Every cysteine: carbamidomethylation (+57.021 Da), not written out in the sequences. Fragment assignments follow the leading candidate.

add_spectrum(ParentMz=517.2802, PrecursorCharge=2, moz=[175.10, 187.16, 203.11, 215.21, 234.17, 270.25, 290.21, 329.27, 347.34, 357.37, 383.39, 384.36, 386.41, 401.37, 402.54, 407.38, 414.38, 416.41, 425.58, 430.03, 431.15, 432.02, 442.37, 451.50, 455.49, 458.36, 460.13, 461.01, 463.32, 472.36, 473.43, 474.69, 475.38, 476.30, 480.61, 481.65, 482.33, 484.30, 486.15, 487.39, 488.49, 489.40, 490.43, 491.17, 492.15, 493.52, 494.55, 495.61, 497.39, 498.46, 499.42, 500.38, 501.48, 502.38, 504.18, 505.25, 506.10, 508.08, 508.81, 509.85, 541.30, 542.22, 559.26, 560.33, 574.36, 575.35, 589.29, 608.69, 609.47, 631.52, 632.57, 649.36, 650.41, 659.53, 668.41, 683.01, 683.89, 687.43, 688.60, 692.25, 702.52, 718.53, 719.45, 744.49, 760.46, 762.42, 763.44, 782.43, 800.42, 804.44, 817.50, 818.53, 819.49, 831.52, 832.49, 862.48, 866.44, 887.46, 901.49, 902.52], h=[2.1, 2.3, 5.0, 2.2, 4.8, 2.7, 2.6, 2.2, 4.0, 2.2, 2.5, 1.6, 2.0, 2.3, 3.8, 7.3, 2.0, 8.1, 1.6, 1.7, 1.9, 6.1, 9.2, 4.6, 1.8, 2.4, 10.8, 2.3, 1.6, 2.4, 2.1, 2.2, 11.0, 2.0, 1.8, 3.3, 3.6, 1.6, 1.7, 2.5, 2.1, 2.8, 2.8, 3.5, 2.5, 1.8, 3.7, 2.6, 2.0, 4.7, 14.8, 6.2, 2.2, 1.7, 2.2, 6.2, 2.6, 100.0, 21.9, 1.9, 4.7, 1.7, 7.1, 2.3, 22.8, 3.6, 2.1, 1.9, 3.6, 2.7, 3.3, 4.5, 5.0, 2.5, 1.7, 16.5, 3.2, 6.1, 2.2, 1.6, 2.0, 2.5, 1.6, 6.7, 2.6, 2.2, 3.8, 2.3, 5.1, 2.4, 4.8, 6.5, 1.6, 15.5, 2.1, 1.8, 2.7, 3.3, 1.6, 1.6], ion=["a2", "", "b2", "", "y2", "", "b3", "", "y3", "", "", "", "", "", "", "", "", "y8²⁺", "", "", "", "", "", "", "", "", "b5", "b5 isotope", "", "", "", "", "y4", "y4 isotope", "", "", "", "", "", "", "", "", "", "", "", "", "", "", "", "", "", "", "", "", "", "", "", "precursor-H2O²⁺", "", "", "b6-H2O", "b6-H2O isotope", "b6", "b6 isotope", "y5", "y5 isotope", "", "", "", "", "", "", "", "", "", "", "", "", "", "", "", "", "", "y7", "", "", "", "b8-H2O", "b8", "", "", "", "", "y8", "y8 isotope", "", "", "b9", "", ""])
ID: SDSGLVQISK
Probability correct: 0.99
Competing matches: none
Theoretical neutral mass: 1032.5451 Da | Share of listed intensity explained: 46% | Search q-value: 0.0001 | Residues whose order the peaks leave open: S1-D2, G4-L5

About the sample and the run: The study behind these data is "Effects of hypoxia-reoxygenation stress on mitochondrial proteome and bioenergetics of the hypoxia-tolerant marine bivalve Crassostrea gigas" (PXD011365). Sample: Magallana gigas. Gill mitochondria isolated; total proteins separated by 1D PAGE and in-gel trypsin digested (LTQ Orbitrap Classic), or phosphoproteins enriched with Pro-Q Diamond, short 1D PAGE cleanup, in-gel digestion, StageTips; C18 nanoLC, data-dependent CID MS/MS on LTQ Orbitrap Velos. The peptides result from digestion with trypsin. Fragment masses are of low resolution, good to about 0.5 m/z.